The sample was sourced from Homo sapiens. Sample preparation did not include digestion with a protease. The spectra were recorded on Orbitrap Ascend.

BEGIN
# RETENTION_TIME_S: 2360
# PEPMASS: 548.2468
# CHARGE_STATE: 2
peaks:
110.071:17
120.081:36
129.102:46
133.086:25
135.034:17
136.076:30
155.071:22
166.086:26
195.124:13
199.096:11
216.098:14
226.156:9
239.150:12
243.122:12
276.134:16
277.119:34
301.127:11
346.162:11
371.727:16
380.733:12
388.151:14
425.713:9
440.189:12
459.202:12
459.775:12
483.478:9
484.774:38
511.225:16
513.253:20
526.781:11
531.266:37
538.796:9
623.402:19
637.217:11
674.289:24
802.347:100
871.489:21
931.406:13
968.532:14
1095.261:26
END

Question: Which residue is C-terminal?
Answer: Phenylalanine (F).

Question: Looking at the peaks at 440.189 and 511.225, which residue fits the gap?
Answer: Difference 71.036, in line with alanine (A) (residue mass 71.037).

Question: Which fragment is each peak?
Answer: 166.086 is y1; 216.098 is b2; 440.189 is b4; 511.225 is b5; 674.289 is b6; 802.347 is b7; 276.134 is y2-18; 277.119 is y2-17; 459.202 is int. SHAY; 110.071 is immonium H; 120.081 is immonium F; 136.076 is immonium Y

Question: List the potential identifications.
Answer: SQSHAYQQF, probability 99%